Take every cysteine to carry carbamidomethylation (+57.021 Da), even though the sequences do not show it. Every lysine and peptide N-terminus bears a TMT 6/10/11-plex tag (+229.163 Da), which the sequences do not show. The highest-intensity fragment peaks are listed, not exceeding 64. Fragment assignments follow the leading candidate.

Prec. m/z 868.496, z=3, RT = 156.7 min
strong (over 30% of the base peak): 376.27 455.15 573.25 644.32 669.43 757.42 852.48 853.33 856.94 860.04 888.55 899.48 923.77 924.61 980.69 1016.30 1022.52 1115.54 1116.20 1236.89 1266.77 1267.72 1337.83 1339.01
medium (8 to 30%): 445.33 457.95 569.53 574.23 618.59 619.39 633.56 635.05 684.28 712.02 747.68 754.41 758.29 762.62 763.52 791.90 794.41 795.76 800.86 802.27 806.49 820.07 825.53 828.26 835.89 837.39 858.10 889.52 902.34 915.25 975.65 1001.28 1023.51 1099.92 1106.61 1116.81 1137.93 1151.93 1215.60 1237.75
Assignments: 445.33 y4; 573.25 y5; 644.32 y6; 757.42 y7; 828.26 y8; 899.48 y9; 1266.77 y13; 684.28 y14^2; 791.90 y16^2; 852.48 b6; 1022.52 b8; 1236.89 b10; 1337.83 b11; 853.33 b15^2; 888.55 b16^2; 980.69 b18^2; 1016.30 b19^2; 1115.54 b21^2; 1215.60 b23^2; 915.25 b17-H2O^2; 1106.61 b21-H2O^2; 758.29 y7 isotope; 1023.51 b8 isotope; 1237.75 b10 isotope; 1267.72 y13 isotope; 1339.01 b11 isotope
Interpretation: LDPALLGLDVTPAQAAALAQAQAR (secure, 99%)
Elemental formula: C112[13C]4H196N31[15N]O35
Bonds covered: 12 of 23
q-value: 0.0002
Protein: 4-alpha-glucanotransferase (PAPYR_3605, A0ABQ8UQA7)
Location: 702-725
Organism: Paratrimastix pyriformis
Measured neutral mass: 2602.466 Da
Order not fixed by the main ion series: L1-L6, G7-L8, D9-V10, P12-A15, Q22-A23

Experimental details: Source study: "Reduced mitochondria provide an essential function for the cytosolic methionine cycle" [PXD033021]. Species sampled: Paratrimastix pyriformis. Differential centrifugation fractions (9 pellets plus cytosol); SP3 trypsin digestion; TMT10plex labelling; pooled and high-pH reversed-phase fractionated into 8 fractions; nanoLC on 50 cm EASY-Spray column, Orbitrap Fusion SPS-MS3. Proteins were subjected to digestion with trypsin. Setup: Orbitrap Fusion, CID. Fragment tolerance: 0.5 m/z.